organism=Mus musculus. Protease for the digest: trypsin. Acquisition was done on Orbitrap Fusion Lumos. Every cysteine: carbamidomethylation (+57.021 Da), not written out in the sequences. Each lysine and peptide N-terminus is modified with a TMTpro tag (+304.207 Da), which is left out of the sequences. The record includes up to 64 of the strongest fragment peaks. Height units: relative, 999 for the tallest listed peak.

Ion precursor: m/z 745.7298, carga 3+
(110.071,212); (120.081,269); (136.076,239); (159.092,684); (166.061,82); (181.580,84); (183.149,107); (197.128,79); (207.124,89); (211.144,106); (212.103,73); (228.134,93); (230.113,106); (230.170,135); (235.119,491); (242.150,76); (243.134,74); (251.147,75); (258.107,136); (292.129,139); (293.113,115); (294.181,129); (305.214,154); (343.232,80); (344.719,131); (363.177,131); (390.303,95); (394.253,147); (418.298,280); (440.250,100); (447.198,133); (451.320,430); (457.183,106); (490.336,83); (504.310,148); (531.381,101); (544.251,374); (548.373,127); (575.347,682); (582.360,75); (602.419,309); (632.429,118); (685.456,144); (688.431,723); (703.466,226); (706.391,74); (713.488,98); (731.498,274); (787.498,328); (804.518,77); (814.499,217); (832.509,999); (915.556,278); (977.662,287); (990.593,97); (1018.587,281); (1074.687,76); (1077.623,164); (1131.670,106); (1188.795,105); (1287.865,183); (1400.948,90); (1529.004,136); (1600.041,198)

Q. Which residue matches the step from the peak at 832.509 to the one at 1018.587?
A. For a gap of 186.078, the match is tryptophan (W), with residue mass 186.079.

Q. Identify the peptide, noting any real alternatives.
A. LALTEWLQEFGVPHQY (very strong)

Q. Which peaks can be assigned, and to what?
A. {"Imm-H": 110.071, "Imm-F": 120.081, "Imm-Y": 136.076, "Imm-W": 159.092, "y2-H2O": 292.129, "y2-NH3": 293.113, "tag ion": 305.214, "PHQ internal": 363.177, "a1": 390.303, "b1": 418.298, "y3": 447.198, "y4": 544.251, "b3": 602.419, "b4-H2O": 685.456, "b4": 703.466, "a5": 804.518, "b5-H2O": 814.499, "b5": 832.509, "a6": 990.593, "b6": 1018.587, "b7": 1131.670}

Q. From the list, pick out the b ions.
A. b1, b3, b4, b5, b6 and b7.

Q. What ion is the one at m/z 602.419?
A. m/z 602.419 is b3: the first 3 residues (LAL), charge 1+.

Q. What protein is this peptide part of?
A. Protein O-GlcNAcase (Oga, Q9EQQ9), residues 382 to 397.